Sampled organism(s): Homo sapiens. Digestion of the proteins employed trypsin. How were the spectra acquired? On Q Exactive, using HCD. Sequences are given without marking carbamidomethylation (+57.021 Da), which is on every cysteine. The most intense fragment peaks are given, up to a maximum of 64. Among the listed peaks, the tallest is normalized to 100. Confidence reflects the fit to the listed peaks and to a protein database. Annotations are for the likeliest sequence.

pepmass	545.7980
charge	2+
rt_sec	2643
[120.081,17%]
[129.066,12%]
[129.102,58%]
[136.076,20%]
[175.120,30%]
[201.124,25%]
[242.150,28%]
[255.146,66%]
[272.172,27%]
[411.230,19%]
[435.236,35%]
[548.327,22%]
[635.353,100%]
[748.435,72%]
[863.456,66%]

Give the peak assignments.
b(2) (129.066) | imm. Y (136.076) | y(1) (175.120) | internal LS (201.124) | y(2)-NH3 (255.146) | y(2) (272.172) | y(3) (435.236) | y(4) (548.327) | y(5) (635.353) | y(6) (748.435) | y(7) (863.456)

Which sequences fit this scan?
* GAVDLSLYPR | 0.99

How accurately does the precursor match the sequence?
Calculated m/z 545.7982 implies an error of -0.4 ppm.

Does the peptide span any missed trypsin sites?
Missed cleavages: none.